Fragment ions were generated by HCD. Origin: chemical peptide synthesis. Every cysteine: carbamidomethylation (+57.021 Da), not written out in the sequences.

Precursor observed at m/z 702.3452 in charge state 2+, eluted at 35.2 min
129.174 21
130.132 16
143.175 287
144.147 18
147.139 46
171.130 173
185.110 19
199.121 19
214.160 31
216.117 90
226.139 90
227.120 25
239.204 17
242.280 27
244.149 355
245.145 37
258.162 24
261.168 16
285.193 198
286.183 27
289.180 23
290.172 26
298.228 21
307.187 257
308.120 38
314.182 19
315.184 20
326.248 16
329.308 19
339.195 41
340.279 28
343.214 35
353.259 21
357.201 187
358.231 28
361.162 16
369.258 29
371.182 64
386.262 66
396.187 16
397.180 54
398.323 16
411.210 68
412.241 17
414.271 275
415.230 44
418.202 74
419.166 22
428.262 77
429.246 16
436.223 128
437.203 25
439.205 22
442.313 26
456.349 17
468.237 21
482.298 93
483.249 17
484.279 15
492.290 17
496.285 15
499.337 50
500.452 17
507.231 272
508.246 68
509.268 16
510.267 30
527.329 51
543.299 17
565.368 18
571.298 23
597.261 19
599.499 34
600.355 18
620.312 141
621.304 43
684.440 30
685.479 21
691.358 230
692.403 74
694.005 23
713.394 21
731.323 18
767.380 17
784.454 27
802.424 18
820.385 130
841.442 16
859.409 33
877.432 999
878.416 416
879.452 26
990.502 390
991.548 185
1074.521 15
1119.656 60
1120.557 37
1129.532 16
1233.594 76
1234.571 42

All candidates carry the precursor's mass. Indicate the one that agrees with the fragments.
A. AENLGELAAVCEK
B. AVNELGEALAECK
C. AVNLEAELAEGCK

Option B. How many b and y ions does each candidate match? 0 for A, 6 for B and 2 for C.

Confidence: near certain
Marked peaks: 396.187 b4-H2O, 397.180 b4-NH3, 419.166 y3-NH3, 439.205 y8 2+, 507.231 y4, 509.268 b5-H2O, 510.267 b5-NH3, 620.312 y5, 691.358 y6, 820.385 y7, 859.409 y8-H2O, 877.432 y8, 879.452 b9-H2O, 990.502 y9, 1233.594 y11